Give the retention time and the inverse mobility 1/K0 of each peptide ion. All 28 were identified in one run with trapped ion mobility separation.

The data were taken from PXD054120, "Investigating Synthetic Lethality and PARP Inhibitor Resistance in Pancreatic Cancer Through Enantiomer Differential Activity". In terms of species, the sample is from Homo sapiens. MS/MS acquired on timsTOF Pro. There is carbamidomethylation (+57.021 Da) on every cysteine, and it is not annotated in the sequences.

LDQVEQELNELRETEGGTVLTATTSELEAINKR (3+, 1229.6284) RT 52.8 min; 1/K0 = 1.349
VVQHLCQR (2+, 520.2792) RT 7.8 min; 1/K0 = 0.856
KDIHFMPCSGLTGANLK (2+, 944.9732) RT 30.2 min; 1/K0 = 1.138
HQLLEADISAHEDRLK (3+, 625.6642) RT 24.0 min; 1/K0 = 0.919
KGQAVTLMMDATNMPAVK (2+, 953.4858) RT 36.1 min; 1/K0 = 1.166
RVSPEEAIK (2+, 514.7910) RT 15.0 min; 1/K0 = 0.889
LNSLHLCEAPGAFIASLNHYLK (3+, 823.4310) RT 49.1 min; 1/K0 = 1.116
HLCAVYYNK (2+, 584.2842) RT 17.6 min; 1/K0 = 0.910
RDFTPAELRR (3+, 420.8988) RT 18.7 min; 1/K0 = 0.745
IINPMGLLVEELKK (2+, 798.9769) RT 52.4 min; 1/K0 = 1.118
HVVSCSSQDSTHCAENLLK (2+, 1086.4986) RT 21.7 min; 1/K0 = 1.247
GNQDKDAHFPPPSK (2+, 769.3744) RT 13.3 min; 1/K0 = 1.001
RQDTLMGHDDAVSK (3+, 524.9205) RT 15.6 min; 1/K0 = 0.823
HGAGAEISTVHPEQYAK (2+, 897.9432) RT 20.0 min; 1/K0 = 1.132
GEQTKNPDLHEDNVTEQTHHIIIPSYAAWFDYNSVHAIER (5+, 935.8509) RT 41.2 min; 1/K0 = 1.142
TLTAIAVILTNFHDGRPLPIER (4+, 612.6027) RT 51.9 min; 1/K0 = 0.937
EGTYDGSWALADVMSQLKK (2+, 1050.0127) RT 47.9 min; 1/K0 = 1.291
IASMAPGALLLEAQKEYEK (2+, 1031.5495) RT 43.0 min; 1/K0 = 1.333
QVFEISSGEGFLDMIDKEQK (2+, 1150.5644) RT 47.9 min; 1/K0 = 1.312
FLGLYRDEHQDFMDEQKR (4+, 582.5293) RT 30.1 min; 1/K0 = 0.844
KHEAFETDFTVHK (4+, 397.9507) RT 19.7 min; 1/K0 = 0.729
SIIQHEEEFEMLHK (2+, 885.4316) RT 29.5 min; 1/K0 = 1.133
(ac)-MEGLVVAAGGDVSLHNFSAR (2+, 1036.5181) RT 50.2 min; 1/K0 = 1.306
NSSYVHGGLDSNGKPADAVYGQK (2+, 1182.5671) RT 21.8 min; 1/K0 = 1.211
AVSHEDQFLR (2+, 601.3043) RT 19.2 min; 1/K0 = 0.918
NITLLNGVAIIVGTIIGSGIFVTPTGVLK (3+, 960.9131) RT 58.9 min; 1/K0 = 1.242
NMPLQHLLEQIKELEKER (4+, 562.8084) RT 47.2 min; 1/K0 = 0.845
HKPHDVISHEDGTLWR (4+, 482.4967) RT 19.7 min; 1/K0 = 0.812